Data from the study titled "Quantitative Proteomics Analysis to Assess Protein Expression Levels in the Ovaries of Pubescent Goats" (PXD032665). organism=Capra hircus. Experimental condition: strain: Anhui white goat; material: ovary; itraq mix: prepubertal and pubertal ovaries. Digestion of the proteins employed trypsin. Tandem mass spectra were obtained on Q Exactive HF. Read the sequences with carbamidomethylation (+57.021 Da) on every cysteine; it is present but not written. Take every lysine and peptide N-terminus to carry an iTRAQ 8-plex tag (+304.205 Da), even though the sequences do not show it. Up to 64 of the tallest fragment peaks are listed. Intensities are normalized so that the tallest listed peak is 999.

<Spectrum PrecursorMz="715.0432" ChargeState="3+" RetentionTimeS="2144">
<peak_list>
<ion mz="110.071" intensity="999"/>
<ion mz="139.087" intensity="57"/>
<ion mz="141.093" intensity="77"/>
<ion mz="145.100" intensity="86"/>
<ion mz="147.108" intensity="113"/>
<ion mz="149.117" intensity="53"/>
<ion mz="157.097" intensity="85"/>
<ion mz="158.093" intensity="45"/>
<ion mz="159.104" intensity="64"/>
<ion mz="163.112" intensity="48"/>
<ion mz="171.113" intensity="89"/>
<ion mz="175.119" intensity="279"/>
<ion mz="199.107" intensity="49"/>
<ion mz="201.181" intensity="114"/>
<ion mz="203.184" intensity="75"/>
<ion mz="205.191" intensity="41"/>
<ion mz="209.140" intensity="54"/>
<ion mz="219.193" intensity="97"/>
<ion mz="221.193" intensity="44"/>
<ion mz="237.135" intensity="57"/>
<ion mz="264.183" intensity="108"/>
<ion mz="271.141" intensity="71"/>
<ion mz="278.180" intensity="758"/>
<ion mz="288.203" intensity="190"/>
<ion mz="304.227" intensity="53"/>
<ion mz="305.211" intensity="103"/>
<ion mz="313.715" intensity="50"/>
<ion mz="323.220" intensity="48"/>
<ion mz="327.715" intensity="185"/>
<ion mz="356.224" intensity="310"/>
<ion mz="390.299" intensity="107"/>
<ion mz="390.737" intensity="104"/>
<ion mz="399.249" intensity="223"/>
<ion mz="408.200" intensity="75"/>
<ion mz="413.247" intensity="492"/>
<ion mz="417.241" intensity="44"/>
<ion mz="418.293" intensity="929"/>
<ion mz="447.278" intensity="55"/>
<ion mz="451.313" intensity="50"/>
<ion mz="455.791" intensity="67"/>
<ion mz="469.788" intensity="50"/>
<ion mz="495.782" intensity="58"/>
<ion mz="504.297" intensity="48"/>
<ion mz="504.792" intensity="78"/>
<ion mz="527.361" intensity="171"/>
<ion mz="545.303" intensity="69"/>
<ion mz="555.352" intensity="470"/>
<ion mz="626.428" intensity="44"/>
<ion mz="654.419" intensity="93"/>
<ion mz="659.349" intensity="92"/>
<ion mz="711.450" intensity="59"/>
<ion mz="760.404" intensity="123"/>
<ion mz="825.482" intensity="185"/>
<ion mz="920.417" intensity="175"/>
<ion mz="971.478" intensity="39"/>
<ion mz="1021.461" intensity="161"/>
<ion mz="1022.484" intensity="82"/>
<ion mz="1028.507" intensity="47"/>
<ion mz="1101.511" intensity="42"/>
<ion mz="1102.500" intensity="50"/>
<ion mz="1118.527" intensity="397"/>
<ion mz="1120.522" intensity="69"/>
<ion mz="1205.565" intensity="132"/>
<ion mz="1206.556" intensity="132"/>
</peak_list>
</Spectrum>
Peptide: LHVGNISPTCTNQELR
How sure: 99%
Other candidates: none
Modifications: only the fixed ones | Elemental formula: C83[13C]7H151N28[15N]O29S | Theoretical neutral mass: 2142.1158 Da | Error: -3.8 ppm | Share of listed intensity explained: 78% | Cleavages seen: 15 of 15 | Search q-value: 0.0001 | Neutral mass: 2142.108 Da
Marked peaks:
ion	m/z
y1	175.12
y2	288.20
y3	417.24
y4	545.30
y5	659.35
y6	760.40
y7	920.42
y8	1021.46
y9	1118.53
y10	1205.57
b1	418.29
b2	555.35
b2²⁺	278.18
b3	654.42
b3²⁺	327.72
b4	711.45
b4²⁺	356.22
b5	825.48
b5²⁺	413.25
b6²⁺	469.79
y1-NH3	158.09
y9-NH3	1101.51
b7-H2O²⁺	504.30
b7-NH3²⁺	504.79
a1	390.30
a2	527.36
a3	626.43
int(VG)	157.10
int(PT-CO)	171.11
int(PT)	199.11
int(HV-CO)	209.14
int(HV)	237.14
int(VGN)	271.14
int(HVGN)	408.20
immonium H	110.07
intact tag	305.21